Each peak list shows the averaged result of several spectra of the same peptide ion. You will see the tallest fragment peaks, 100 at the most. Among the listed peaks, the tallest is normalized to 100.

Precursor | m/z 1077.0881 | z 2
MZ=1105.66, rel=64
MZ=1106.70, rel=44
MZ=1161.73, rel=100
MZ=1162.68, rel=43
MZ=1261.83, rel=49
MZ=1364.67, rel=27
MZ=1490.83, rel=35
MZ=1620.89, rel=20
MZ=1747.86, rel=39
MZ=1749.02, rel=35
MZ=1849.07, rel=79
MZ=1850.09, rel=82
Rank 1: [iTRAQ8plex]-TEQQVSALVAQIFQMR
Confidence in the match: 90%
Alternative assignments: none
PTMs: an iTRAQ 8-plex tag on the N-terminus | Monoisotopic mass: 2152.1617 Da | From protein: Signal recognition particle subunit SRP54, chloroplastic (FFC, P37107) | Protein positions: 484-499 | Taxon: Arabidopsis thaliana | Stretches of unproven order: E2-Q3, Q4-A7, V9-R16
Ions assigned: 1161.73: b8, 1105.66: y9, 1106.70: y9 13C, 1162.68: b8 13C, 1747.86: y15, 1749.02: y15 13C, 1490.83: y13

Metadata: Sample organism: Arabidopsis thaliana. How were the ions fragmented? By CID. Fragment tolerance: 0.5 m/z.